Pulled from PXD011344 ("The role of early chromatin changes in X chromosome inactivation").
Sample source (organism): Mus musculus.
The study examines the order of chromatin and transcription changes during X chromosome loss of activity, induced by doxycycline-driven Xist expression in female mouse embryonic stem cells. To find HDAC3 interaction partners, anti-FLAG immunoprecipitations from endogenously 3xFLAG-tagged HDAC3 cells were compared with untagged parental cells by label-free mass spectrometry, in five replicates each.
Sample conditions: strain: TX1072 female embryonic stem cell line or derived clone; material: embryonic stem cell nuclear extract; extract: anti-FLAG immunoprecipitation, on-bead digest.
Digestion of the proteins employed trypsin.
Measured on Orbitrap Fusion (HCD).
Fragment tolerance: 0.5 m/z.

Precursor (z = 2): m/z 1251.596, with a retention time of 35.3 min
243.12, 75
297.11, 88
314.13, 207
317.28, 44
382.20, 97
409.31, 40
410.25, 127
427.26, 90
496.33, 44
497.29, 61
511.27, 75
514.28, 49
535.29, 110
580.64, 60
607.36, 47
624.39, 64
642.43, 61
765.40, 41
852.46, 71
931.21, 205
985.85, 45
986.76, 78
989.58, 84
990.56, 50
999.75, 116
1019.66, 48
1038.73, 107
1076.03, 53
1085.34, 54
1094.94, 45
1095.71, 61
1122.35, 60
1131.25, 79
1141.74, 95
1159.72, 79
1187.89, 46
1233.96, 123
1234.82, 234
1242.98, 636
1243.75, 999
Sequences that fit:
- QNAISQPASGSTFSHHSMVSMLGK, probability 90%
Elemental formula: C105H168N32O35S2 | Share of listed intensity explained: 47% | Cleavages seen: 10 of 23 | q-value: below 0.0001 | Residues the ladder does not order: Q1-N2, P7-H15, M18-V19, S20-M21, L22-K24
Fragment ions:
243.12, 75 [b2+]
297.11, 88 [b3-NH3+]
314.13, 207 [b3+]
317.28, 44 [y3+]
382.20, 97 [n/a]
409.31, 40 [b4-H2O+]
410.25, 127 [b4-NH3+]
427.26, 90 [b4+]
496.33, 44 [b5-H2O+]
497.29, 61 [b5-NH3+]
511.27, 75 [n/a]
514.28, 49 [b5+]
535.29, 110 [y5+]
580.64, 60 [n/a]
607.36, 47 [n/a]
624.39, 64 [b6-H2O+]
642.43, 61 [b6+]
765.40, 41 [y7+]
852.46, 71 [y8+]
931.21, 205 [y18++]
985.85, 45 [n/a]
986.76, 78 [n/a]
989.58, 84 [y9+]
990.56, 50 [y9+ M+1]
999.75, 116 [n/a]
1019.66, 48 [n/a]
1038.73, 107 [y20++]
1076.03, 53 [n/a]
1085.34, 54 [n/a]
1094.94, 45 [n/a]
1095.71, 61 [n/a]
1122.35, 60 [n/a]
1131.25, 79 [n/a]
1141.74, 95 [n/a]
1159.72, 79 [n/a]
1187.89, 46 [n/a]
1233.96, 123 [n/a]
1234.82, 234 [n/a]
1242.98, 636 [precursor-H2O++]
1243.75, 999 [n/a]